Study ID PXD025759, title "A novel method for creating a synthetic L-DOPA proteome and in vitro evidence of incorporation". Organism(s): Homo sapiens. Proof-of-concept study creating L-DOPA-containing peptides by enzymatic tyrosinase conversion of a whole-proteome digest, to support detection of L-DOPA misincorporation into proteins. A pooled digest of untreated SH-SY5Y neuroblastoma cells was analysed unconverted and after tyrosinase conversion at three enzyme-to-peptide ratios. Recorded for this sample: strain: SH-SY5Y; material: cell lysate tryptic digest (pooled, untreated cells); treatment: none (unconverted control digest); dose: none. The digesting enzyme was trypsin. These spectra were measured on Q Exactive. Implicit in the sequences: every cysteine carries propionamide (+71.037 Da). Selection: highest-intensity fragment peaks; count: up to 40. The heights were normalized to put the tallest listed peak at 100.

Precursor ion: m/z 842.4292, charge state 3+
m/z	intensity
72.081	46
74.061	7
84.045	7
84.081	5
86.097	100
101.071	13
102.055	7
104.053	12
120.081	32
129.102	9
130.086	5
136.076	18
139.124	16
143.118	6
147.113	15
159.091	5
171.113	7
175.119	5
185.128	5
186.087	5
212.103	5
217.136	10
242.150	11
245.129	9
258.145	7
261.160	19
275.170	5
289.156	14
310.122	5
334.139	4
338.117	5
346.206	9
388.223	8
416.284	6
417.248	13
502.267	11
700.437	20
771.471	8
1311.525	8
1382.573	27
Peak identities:
- y1 +K, 147.11
- y1²⁺, 74.06
- y2 +Q, 275.17
- y3 +A, 346.21
- y4 +A, 417.25
- y7 +GLL, 700.44
- y8 +A, 771.47
- b2 +YC, 338.12
- y1-H2O, 129.10
- y1-NH3, 130.09
- y2-NH3, 258.15
- b11-H2O, 1311.53
- b12-H2O, 1382.57
- a2, 310.12
- AV-CO internal, 143.12
- AV internal, 171.11
- AL internal, 185.13
- QG internal, 186.09
- IQ internal, 242.15
- immonium V, 72.08
- immonium Q-NH3, 84.05
- immonium K-NH3, 84.08
- immonium L/I, 86.10
- immonium Q, 101.07
- immonium F, 120.08
- immonium Y, 136.08
Assignment: YCTFNDDIQGTAAVALAGLLAAQK
ID confidence: high
Mass error: +1.0 ppm
Backbone bonds with an ion: 7 of 23
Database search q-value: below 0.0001
Organism: Homo sapiens
Neutral mass: 2524.266 Da